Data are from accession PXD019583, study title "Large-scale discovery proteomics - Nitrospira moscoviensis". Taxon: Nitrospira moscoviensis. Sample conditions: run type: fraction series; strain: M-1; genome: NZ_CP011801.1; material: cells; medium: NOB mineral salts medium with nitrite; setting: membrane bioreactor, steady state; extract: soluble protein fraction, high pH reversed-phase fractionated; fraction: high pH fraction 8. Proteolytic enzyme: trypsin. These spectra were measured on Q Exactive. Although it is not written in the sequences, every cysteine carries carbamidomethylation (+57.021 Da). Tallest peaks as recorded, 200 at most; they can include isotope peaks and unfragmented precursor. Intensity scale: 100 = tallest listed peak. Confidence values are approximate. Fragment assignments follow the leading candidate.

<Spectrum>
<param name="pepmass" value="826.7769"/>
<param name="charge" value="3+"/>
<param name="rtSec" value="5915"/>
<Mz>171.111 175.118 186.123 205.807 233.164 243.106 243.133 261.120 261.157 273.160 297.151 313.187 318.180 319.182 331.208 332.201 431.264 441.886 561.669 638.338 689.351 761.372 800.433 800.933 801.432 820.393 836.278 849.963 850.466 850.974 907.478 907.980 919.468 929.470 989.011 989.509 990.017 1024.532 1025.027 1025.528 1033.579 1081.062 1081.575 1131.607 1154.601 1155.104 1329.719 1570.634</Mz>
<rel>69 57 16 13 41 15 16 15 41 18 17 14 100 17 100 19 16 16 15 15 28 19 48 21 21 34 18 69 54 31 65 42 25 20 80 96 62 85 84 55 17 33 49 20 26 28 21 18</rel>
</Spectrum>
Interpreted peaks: 175.118 y1, 331.208 y3, 689.351 y7, 820.393 y8, 919.468 y9, 1329.719 y13, 800.433 y16++, 849.963 y17++, 907.478 y18++, 989.011 y19++, 1024.532 y20++, 1081.062 y21++, 1154.601 y22++, 171.111 b2, 318.180 b3, 431.264 b4, 1131.607 b11-H2O, 233.164 int(FL-CO), 261.157 int(FL), 319.182 b3 isotope, 800.933 y16++ isotope, 801.432 y16++ 2nd isotope, 850.466 y17++ isotope, 850.974 y17++ 2nd isotope, 907.980 y18++ isotope, 989.509 y19++ isotope, 990.017 y19++ 2nd isotope, 1025.027 y20++ isotope, 1025.528 y20++ 2nd isotope, 1155.104 y22++ isotope
Putative IDs: {"AVFLAYDVGGRPLSLVMTAADGVR": 0.99}
Modifications: none
Theoretical neutral mass: 2477.3101 Da
Share of listed intensity explained: 82%
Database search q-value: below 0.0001
Protein match: Putative zinc-finger domain-containing protein (NITMOv2_3034, A0A0K2GF19)
Position in protein: 173-196
Precursor neutral mass: 2477.309 Da